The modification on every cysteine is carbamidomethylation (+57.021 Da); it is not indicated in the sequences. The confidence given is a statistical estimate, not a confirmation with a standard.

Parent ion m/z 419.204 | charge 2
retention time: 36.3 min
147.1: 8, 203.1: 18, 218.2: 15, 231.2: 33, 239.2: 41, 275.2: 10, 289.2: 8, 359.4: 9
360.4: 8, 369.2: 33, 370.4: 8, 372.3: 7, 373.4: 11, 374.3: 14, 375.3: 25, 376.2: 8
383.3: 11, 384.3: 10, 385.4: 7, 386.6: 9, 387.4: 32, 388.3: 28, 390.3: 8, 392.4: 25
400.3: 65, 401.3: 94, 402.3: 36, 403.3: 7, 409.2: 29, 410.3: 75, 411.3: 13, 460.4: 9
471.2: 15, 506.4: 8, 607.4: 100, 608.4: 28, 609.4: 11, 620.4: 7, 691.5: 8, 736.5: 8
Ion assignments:
ion	m/z
y1+	147.1
y2+	218.2
y4+	460.4
y5+	607.4
y6+	736.5
b2+	231.2
b5+	620.4
b6+	691.5
a2+	203.1
p-H2O++	410.3
y5+ isotope	608.4
ID: TEM[Oxidation]EIAK, 0.98
Modified residues: oxidation on M3
Elemental formula: C34H60N8O14S
Share of listed intensity explained: 34%
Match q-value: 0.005
Protein match: Leiomodin-1 (LMOD1, P29536)
Position in protein: 433-439
Protein's organism: Homo sapiens
Precursor neutral mass: 836.393 Da
Residues whose order the peaks leave open: E4-I5

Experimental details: The sample comes from Homo sapiens. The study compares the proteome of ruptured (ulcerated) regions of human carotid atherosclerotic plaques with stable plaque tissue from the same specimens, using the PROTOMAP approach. The digest was prepared with trypsin. The peptide ions were fragmented by CID. Fragments were measured at unit resolution, so match them within 0.5 m/z.